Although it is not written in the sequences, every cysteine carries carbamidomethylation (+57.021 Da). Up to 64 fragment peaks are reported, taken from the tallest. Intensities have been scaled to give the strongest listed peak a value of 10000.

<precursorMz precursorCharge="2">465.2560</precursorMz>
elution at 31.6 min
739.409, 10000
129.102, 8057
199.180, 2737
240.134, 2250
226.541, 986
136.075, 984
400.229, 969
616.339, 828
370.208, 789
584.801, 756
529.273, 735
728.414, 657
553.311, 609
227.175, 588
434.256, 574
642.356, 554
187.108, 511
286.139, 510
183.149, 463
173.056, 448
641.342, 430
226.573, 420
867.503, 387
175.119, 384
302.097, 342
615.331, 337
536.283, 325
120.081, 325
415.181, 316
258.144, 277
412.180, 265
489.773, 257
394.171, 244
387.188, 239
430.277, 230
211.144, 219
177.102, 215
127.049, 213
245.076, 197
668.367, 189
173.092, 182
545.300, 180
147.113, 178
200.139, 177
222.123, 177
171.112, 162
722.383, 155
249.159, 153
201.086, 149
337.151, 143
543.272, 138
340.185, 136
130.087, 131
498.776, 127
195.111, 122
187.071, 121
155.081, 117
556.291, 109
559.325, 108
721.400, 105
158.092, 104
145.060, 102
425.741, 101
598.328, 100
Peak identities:
y_1: 175.119
y_4: 430.277
y_6: 616.339
b_2: 201.086
y_1-NH3: 158.092
y_6-H2O: 598.328
a_2: 173.092
Possible identities:
* EAIGEAAIR (prob. 0.75)
Precursor neutral mass: 928.497 Da

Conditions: Biological source: Fervidobacterium pennivorans DSM 9078. The sample: strain: DSM 9078; genome: CP003260. The protease here was trypsin. Run on Orbitrap Exploris 480.